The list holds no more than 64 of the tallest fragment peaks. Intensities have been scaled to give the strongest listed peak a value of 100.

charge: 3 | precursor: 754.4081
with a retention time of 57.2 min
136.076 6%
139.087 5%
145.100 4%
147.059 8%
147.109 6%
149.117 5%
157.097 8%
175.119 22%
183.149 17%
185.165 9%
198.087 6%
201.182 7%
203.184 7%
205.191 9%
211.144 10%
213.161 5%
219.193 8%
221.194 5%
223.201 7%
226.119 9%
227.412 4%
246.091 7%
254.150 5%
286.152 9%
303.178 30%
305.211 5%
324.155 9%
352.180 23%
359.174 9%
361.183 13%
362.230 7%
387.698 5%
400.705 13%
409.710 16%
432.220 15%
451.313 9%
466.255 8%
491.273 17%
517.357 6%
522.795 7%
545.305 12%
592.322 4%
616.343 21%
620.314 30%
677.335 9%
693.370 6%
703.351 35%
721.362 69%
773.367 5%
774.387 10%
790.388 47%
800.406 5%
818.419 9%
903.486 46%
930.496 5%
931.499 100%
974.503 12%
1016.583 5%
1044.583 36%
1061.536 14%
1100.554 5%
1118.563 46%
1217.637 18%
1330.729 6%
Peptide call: [+304.2054]-GEETPIIVGSALC[+71.0371]ALEQR
Conf.: 90%
PTMs: an iTRAQ 8-plex tag on the N-terminus and propionamide on C13; Elemental formula: C90[13C]7H165N26[15N]O32S; Calculated monoisotopic mass: 2260.2040 Da; Mass error: -0.7 ppm; Explained intensity: 74%; Precursor neutral mass: 2260.202 Da; Order not fixed by the main ion series: none
Explained peaks:
931.499  b6+
721.362  b4+
790.388  y6+
1118.563  y10+
903.486  y7+
1044.583  b7+
703.351  b4-H2O+
303.178  y2+
620.314  b3+
175.119  y1+
616.343  y5+
1217.637  y11+
183.149  int. PI-CO
491.273  b2+
432.220  y3+
1061.536  y9+
545.305  y4+
974.503  y8+
211.144  int. PI
286.152  y2-NH3+
359.174  int. ALC[+71.0371]
185.165  int. IV-CO
818.419  b5+
157.097  int. VG
246.091  int. C[+71.0371]A
362.230  b1+
1330.729  y12+
693.370  a4+
1100.554  y10-H2O+
305.211  tag ion
800.406  b5-H2O+
213.161  int. IV
773.367  y6-NH3+
592.322  a3+

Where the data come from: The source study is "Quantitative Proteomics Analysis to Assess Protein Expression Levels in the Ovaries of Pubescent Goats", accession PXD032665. Source species: Capra hircus. Experimental condition: strain: Anhui white goat; material: ovary; itraq mix: prepubertal and pubertal ovaries. Digestion protease: trypsin. Tandem mass spectra were obtained on Q Exactive HF.